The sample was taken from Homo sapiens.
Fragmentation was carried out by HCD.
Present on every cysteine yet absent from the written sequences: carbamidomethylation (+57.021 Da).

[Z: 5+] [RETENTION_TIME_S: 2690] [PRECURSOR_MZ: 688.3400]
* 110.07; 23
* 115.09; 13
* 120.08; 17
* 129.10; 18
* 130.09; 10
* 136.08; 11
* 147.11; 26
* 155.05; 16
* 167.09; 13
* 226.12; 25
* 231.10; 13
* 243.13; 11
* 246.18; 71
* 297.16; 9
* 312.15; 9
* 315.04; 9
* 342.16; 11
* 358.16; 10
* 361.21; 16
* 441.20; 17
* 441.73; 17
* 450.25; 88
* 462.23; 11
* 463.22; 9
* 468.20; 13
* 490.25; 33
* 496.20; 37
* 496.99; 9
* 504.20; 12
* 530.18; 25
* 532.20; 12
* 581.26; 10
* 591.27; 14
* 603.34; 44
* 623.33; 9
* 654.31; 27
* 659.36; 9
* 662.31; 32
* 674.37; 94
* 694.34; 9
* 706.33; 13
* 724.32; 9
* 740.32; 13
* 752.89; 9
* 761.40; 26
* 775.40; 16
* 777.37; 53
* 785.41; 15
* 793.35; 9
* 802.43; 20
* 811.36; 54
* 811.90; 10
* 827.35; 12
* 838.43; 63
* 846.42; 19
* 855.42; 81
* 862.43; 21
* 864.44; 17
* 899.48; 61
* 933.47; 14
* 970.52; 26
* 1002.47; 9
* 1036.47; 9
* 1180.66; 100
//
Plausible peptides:
- DGTLN[Deamidated]DAELNFFQRICFNTPLAPQALEDVK - 30%
- DGTLNDAELN[Deamidated]FFQRICFNTPLAPQALEDVK - 25%
- DGTLNDAELNFFQRICFN[Deamidated]TPLAPQALEDVK - 15%
- DGTLNDAELNFFQ[Deamidated]RICFNTPLAPQALEDVK - 15%
Localization is not certain.
Protein's organism: Homo sapiens
Ion assignments for the leading candidate:
| m/z | ion |
|---|---|
| 120.08 | immonium F |
| 129.10 | y1-H2O |
| 130.09 | y1-NH3 |
| 147.11 | y1 |
| 155.05 | b2-H2O |
| 226.12 | internal PQ |
| 243.13 | internal EL |
| 246.18 | y2 |
| 297.16 | internal APQ |
| 358.16 | internal LED |
| 361.21 | y3 |
| 441.73 | y8-NH3++ |
| 450.25 | y8++ |
| 490.25 | y4 |
| 603.34 | y5 |
| 654.31 | internal PQALED |
| 674.37 | y6 |
| 785.41 | y7-NH3 |
| 802.43 | y7 |
| 899.48 | y8 |
| 970.52 | y9 |
| 1180.66 | y11 |